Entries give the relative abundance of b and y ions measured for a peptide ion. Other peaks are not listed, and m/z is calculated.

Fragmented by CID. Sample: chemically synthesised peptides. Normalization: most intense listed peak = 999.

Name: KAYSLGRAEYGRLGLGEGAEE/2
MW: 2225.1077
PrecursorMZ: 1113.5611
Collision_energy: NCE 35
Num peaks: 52
348.140 2 y3+
363.203 9 b3+
405.162 5 y4+
450.235 12 b4+
534.204 6 y5+
544.273 5 y11++
563.319 23 b5+
570.296 7 b10++
591.226 22 y6+
598.807 5 b11++
620.340 12 b6+
676.857 82 b12++
690.326 8 y13++
704.310 20 y7+
733.399 23 b13++
761.331 39 y8+
761.910 39 b14++
776.441 84 b7+
803.895 20 y15++
818.452 48 b15++
832.405 50 y16++
846.963 103 b16++
847.478 135 b8+
874.415 37 y9+
888.947 77 y17++
911.484 999 b17++
932.463 89 y18++
939.995 85 b18++
975.513 113 b19++
976.521 434 b9+
1013.995 69 y19++
1030.516 76 y10+
1040.035 958 b20++
1049.514 841 y20++
1087.538 163 y11+
1139.584 50 b10+
1196.606 47 b11+
1250.601 425 y12+
1352.707 33 b12+
1379.644 60 y13+
1450.681 183 y14+
1465.791 12 b13+
1522.812 4 b14+
1606.782 10 y15+
1635.897 1 b15+
1663.803 7 y16+
1692.918 1 b16+
1776.887 5 y17+
1821.961 2 b17+
1863.920 3 y18+
1878.982 1 b18+
1950.019 1 b19+

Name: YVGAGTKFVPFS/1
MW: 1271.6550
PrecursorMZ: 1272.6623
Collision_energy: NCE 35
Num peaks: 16
391.198 1 b4+
448.219 3 b5+
449.239 2 y4+
549.267 11 b6+
596.308 1 y5+
677.362 53 b7+
724.403 16 y6+
824.430 136 b8+
825.451 12 y7+
882.472 14 y8+
923.499 999 b9+
953.509 7 y9+
1010.531 49 y10+
1020.551 19 b10+
1109.599 2 y11+
1167.620 105 b11+

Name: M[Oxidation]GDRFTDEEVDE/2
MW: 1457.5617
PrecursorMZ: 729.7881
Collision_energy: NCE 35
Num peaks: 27
205.064 1 b2+
263.087 166 y2+
320.091 8 b3+
362.156 66 y3+
420.171 19 b7++
476.192 41 b4+
484.693 32 b8++
491.198 53 y4+
549.214 583 b9++
570.246 6 y9++
598.748 294 b10++
620.241 41 y5+
623.261 54 b5+
656.262 999 b11++
656.270 999 y11++
724.308 1 b6+
735.268 3 y6+
836.316 30 y7+
839.335 134 b7+
968.378 222 b8+
983.384 14 y8+
1097.420 400 b9+
1139.485 13 y9+
1196.489 615 b10+
1254.512 3 y10+
1311.516 29 b11+
1311.534 29 y11+

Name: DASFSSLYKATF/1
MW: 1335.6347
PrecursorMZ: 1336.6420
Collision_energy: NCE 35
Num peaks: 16
421.172 11 b4+
466.266 80 y4+
508.204 12 b5+
595.236 11 b6+
629.329 112 y5+
708.320 67 b7+
742.413 27 y6+
829.445 34 y7+
871.383 155 b8+
916.477 40 y8+
999.478 86 b9+
1063.546 37 y9+
1070.515 999 b10+
1150.578 51 y10+
1171.563 625 b11+
1221.615 585 y11+

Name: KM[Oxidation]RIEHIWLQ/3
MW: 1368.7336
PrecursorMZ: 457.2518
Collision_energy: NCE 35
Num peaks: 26
138.572 1 b2++
147.076 148 y1+
260.160 92 y2+
273.165 4 b4++
276.138 2 b2+
337.686 4 b5++
348.695 7 y5++
406.216 67 b6++
413.216 36 y6++
432.239 24 b3+
446.240 108 y3+
462.758 28 b7++
469.758 4 y7++
545.323 16 b4+
547.809 81 y8++
555.797 682 b8++
559.324 12 y4+
612.340 999 b9++
621.327 45 y9++
674.365 3 b5+
696.383 4 y5+
811.424 4 b6+
825.425 2 y6+
924.508 1 b7+
938.509 1 y7+
1110.588 1 b8+

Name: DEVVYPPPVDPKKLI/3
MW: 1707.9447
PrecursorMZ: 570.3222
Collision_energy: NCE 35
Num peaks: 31
187.144 1 y3++
245.077 113 b2+
245.186 113 y2+
251.192 1 y4++
344.145 169 b3+
357.231 2 y6++
373.281 1 y3+
443.214 166 b4+
455.292 15 y8++
501.376 1 y4+
503.818 25 y9++
552.345 270 y10++
598.429 8 y5+
606.277 79 b5+
633.876 999 y11++
668.843 2 b12++
683.411 370 y12++
703.330 4 b6+
713.456 3 y6+
732.890 320 b13++
732.945 320 y13++
789.432 12 b14++
797.466 3 y14++
800.383 1 b7+
812.524 1 y7+
897.435 1 b8+
909.577 1 y8+
996.504 1 b9+
1006.630 2 y9+
1103.682 1 y10+
1111.531 1 b10+